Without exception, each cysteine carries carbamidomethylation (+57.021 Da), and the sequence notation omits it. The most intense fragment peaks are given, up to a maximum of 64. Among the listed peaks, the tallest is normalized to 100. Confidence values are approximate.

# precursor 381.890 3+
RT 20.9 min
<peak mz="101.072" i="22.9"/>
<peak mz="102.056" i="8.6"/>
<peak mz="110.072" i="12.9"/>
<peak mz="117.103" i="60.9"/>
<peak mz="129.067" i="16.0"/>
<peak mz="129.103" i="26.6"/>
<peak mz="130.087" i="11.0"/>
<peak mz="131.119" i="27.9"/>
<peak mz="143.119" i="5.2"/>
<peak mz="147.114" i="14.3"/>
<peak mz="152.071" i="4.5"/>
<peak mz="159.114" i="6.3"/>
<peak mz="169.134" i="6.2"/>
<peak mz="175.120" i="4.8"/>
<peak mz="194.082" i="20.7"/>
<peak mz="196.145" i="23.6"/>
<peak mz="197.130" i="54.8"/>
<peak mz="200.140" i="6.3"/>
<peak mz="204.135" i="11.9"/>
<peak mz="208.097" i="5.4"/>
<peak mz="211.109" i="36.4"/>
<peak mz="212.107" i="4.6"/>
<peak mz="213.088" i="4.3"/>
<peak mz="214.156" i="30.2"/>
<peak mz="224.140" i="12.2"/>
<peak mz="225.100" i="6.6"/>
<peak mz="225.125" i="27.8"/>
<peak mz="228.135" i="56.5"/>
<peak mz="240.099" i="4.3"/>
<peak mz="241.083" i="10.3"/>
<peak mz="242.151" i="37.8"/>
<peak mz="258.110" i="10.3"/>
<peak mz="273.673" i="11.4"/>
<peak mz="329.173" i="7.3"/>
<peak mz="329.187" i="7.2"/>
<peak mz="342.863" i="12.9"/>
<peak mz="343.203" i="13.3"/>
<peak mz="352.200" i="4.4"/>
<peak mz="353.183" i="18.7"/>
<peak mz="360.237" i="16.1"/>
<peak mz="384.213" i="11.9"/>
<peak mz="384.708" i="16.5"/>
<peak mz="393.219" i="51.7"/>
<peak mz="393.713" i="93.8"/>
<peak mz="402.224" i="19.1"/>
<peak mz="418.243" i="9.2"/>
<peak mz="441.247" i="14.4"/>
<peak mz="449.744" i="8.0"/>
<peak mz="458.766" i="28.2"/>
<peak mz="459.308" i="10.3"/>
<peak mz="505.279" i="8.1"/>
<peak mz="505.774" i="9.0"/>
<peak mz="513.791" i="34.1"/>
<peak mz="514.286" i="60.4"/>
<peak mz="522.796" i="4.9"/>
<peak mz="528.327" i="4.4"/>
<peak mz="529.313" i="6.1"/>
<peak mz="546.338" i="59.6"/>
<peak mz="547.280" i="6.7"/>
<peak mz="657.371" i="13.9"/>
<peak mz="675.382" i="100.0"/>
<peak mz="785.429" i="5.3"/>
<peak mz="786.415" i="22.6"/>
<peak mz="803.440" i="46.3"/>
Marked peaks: 147.114 is y1, 204.135 is y2, 360.237 is y3, 459.308 is y4, 546.338 is y5, 273.673 is y5++, 675.382 is y6, 803.440 is y7, 402.224 is y7++, 458.766 is y8++, 522.796 is y9++, 228.135 is b2, 129.103 is y1-H2O, 130.087 is y1-NH3, 528.327 is y5-H2O, 529.313 is y5-NH3, 657.371 is y6-H2O, 329.187 is y6-H2O++, 785.429 is y7-H2O, 786.415 is y7-NH3, 393.219 is y7-H2O++, 393.713 is y7-NH3++, 513.791 is y9-H2O++, 514.286 is y9-NH3++, 211.109 is b2-NH3, 200.140 is a2, 214.156 is internal-QI-CO, 240.099 is internal-QE-H2O, 242.151 is internal-QI, 258.110 is internal-QE, 101.072 is Imm-Q, 102.056 is Imm-E
ID: VQIQESVRGK (prob. 99%)
Molecular formula: C48H86N16O16
Intensity explained: 66%
Backbone bonds with an ion: 9 of 9
Protein match: Phosphoribosyl pyrophosphate synthase-associated protein 2 (PRPSAP2, O60256)
Location: 61-70
Organism: Homo sapiens

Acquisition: Sampled organism(s): Homo sapiens. The sample: method: Q Exactive, LC-MS/MS. Enzyme used for proteolysis: trypsin. MS/MS fragmentation: HCD.